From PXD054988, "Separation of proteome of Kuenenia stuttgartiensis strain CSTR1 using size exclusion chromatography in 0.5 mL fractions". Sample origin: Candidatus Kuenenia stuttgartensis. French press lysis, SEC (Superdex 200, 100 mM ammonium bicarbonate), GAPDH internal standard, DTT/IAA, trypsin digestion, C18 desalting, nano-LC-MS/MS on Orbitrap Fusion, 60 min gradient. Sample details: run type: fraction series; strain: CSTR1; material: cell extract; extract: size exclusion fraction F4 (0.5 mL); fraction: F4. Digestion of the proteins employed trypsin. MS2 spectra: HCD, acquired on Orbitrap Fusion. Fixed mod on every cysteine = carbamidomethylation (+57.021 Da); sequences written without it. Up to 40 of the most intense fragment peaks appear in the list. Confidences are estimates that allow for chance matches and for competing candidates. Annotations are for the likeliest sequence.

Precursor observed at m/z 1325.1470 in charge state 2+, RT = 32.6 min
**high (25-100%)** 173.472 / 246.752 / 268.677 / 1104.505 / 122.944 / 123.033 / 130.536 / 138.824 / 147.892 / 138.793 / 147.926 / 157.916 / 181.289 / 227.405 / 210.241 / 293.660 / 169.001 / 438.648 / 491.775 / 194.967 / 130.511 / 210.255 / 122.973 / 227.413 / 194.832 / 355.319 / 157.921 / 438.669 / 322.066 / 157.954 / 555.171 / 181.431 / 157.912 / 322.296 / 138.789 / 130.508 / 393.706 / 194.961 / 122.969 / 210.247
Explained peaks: 1104.505 y11
ID: GIEFVDGTAPGFAAIVGCAPDADTAVK - tentative, 60% / other - tentative, 40%